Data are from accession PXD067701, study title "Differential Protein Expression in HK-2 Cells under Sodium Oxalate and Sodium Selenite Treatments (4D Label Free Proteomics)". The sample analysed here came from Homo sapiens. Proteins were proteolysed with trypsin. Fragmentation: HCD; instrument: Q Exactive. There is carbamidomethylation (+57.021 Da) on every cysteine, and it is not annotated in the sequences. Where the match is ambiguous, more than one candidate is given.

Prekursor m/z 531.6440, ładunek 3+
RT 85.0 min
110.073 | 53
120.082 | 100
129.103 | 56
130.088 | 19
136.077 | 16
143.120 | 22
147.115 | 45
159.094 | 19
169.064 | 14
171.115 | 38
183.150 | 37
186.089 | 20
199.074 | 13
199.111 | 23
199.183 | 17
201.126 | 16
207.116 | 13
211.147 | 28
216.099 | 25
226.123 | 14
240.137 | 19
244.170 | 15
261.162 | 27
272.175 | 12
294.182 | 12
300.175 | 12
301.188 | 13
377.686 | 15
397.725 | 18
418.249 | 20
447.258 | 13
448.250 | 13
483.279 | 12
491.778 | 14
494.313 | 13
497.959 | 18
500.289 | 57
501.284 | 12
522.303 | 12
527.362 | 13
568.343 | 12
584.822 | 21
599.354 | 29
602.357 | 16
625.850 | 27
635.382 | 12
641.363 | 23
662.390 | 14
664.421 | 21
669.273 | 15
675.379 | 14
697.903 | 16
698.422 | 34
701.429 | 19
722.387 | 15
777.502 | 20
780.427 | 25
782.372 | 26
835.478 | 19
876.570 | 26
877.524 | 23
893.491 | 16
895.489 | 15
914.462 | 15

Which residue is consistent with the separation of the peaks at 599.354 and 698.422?
That is a gap of 99.068, so it matches valine (V) (residue mass 99.068).

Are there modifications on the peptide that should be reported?
No reportable modification.

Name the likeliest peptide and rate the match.
1. TPIIWFHVVPAANK | 0.99

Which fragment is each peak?
110.07 (imm H); 120.08 (imm F); 129.10 (y1-H2O); 130.09 (y1-NH3); 147.12 (y1); 159.09 (imm W); 171.12 (a2); 183.15 (internal-PI-CO); 186.09 (internal-AN); 199.11 (b2); 211.15 (internal-PI); 240.14 (internal-PAA); 261.16 (y2); 294.18 (b3-H2O); 300.18 (y6^2); 418.25 (y8^2); 448.25 (b7^2); 491.78 (y9^2); 497.96 (y13^3); 500.29 (y5); 584.82 (y10^2); 599.35 (y6); 641.36 (y11^2); 697.90 (y12^2); 698.42 (y7); 835.48 (y8); 895.49 (b7)
Looks chimeric with: NEVDMQVLHLLGPK (3+, m/z 531.63): 244.17 (y2); 301.19 (y3); 527.36 (y5); 664.42 (y6); 777.50 (y7); 876.57 (y8)